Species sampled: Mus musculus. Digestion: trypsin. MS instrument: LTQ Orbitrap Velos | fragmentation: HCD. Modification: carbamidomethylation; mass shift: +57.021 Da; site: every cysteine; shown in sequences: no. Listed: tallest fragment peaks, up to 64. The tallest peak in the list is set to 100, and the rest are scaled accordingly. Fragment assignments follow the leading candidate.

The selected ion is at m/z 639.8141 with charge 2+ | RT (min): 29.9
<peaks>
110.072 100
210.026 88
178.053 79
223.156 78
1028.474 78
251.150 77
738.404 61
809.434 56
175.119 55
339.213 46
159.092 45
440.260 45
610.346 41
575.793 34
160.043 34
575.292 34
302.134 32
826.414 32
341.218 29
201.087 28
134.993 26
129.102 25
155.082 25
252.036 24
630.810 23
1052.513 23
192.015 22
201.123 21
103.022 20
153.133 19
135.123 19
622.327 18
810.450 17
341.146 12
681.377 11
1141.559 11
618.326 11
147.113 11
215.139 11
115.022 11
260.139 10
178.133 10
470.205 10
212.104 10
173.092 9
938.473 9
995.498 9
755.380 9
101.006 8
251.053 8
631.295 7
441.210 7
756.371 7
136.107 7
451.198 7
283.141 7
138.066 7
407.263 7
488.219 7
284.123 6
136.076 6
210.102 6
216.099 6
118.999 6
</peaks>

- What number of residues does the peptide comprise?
  Number of residues: 11.

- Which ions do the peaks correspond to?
  175.119 → y1 +R
618.326 → y5
755.380 → y6 +H
826.414 → y7 +A
1028.474 → y9 +SD
1141.559 → y10 +L
251.150 → b2 +HL
223.156 → a2
630.810 → prec-H2O++
631.295 → prec-NH3++
110.072 → Imm-H

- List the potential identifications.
  HLSDAHNISER - 99%